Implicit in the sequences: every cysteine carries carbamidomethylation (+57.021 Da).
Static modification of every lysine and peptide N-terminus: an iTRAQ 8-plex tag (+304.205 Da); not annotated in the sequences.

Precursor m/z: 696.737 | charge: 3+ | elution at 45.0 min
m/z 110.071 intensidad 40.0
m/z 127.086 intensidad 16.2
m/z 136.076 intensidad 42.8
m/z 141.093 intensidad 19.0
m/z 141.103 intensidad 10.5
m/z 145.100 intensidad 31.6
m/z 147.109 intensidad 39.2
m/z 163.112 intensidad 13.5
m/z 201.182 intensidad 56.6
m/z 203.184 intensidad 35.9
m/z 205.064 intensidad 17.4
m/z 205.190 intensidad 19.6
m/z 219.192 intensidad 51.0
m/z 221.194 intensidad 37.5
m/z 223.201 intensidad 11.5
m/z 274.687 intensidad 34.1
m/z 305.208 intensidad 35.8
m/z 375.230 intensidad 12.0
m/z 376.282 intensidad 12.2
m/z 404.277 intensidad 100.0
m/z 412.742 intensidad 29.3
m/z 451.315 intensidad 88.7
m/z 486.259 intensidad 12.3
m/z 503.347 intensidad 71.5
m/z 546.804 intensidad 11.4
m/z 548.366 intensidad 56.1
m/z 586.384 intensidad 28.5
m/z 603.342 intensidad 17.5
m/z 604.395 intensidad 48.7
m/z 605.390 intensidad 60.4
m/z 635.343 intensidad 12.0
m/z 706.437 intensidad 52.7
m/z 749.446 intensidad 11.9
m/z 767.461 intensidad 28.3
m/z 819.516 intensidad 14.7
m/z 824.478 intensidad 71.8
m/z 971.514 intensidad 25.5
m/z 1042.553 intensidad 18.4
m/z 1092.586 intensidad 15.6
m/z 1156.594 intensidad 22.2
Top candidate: VVTYGM[Oxidation]ANLLTGPK
ID confidence: confident
Matched intensity: 60%; Cleavages seen: 13 of 13; Protein match: Synaptic vesicle membrane protein VAT-1 homolog (VAT1, A0A452EGM8); Location: 291-304; Observed mass: 2087.189 Da; Residues the ladder does not order: none
Fragment matches: immonium Y (136.076), internal GM[Oxidation] (205.064), y2++ (274.687), a1 (376.282), b1 (404.277), y1 (451.315), b2 (503.347), y2 (548.366), b3-H2O (586.384), b3 (604.395), y3 (605.390), y4 (706.437), b4-H2O (749.446), b4 (767.461), y5 (819.516), b5 (824.478), b6 (971.514), b7 (1042.553), b8 (1156.594)

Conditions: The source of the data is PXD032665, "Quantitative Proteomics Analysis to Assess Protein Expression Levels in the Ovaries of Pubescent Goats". The analysed material came from Capra hircus. Sample details: strain: Anhui white goat; material: ovary; itraq mix: prepubertal and pubertal ovaries. Cleavage enzyme: trypsin. Instrument of acquisition: Q Exactive HF.